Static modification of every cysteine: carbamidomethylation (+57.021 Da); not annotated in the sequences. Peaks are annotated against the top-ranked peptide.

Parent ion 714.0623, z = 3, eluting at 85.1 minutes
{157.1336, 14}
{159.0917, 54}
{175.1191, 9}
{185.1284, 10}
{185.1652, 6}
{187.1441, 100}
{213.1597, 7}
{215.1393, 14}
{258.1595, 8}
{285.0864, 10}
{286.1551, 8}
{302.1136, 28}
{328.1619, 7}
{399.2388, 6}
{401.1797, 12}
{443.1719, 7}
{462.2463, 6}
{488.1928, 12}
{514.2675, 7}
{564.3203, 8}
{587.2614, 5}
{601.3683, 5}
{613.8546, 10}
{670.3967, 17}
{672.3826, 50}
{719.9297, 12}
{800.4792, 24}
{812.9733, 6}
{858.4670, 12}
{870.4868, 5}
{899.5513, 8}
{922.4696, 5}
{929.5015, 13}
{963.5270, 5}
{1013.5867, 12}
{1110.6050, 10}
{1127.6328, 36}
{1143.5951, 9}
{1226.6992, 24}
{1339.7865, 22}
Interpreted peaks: 159.0917 W immonium | 175.1191 y(1) | 185.1652 int. VL-CO | 187.1441 a(2) | 213.1597 int. VL | 215.1393 b(2) | 258.1595 y(2)-H2O | 286.1551 int. WV | 302.1136 int. WD | 328.1619 int. VNN | 399.2388 int. WVL | 401.1797 int. DWV | 462.2463 y(3) | 488.1928 int. WDW | 514.2675 int. DWVL | 564.3203 y(9)(2+) | 587.2614 int. WDWV | 613.8546 y(10)(2+) | 670.3967 y(11)(2+) | 672.3826 y(5) | 719.9297 y(12)(2+) | 800.4792 y(6) | 812.9733 y(13)(2+) | 870.4868 y(14)(2+) | 899.5513 y(7) | 963.5270 y(15)(2+) | 1013.5867 y(8) | 1110.6050 y(9)-NH3 | 1127.6328 y(9) | 1226.6992 y(10) | 1339.7865 y(11)
Best candidate: TIWDWVLVNNVKPIWTR
Assignment confidence: 0.99
PTMs: none | Calculated mass: 2139.1629 Da | Precursor error: +1.0 ppm | Protein's organism: Dreissena polymorpha | Observed mass: 2139.165 Da | Residues whose order the peaks leave open: T1-I2, P13-I14, W15-T16
Probable co-eluting peptide: AIISADDLAKDVAGAEALLER [z=3] - 185.1284 b(2) | 601.3683 y(5) | 858.4670 y(8) | 929.5015 y(9) | 1143.5951 y(11)

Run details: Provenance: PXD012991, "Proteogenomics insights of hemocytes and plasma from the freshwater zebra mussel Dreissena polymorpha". This sample is of Dreissena polymorpha origin. Proteins were cut into peptides with trypsin. The data come from Q Exactive.